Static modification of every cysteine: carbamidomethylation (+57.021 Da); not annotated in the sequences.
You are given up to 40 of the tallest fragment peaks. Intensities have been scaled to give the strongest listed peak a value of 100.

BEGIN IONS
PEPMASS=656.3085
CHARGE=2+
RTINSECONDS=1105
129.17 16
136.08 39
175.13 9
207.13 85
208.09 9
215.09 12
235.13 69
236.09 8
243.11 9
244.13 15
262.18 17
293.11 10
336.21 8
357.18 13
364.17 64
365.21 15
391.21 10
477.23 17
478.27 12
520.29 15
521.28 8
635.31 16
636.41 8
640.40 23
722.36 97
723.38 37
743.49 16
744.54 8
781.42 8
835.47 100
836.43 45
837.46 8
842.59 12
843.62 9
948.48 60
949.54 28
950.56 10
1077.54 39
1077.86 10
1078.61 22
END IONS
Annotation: 175.13 y1 +R, 262.18 y2 +S, 391.21 y3 +E, 520.29 y4 +E, 635.31 y5 +D, 722.36 y6 +S, 835.47 y7 +L, 948.48 y8 +I, 1077.54 y9 +E, 235.13 b2 +AY, 364.17 b3 +E, 477.23 b4 +I, 244.13 y2-H2O, 207.13 a2, 336.21 a3, 136.08 Y immonium, 365.21 b3 isotope, 636.41 y5 isotope, 723.38 y6 isotope, 836.43 y7 isotope, 949.54 y8 isotope
Candidate sequences:
1) AYEILSDEESR, secure
PTMs: none
Molecular formula: C55H86N14O23
Calculated monoisotopic mass: 1310.5990 Da
Share of listed intensity explained: 78%
Bond coverage: 9 of 10
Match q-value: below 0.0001
From protein: Heat shock protein DnaJ domain protein (Nmar_0737, A9A4E4)
Position in protein: 163-173

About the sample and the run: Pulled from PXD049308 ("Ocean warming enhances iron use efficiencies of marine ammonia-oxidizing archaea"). The material is from Nitrosopumilus maritimus SCM1. The sample: strain: SCM1; material: whole cells; medium: trace metal clean medium with 1 mM ammonia. Cleaved with trypsin. These spectra were measured on Orbitrap Fusion. The fragment scans are low resolution (about ±0.5 m/z).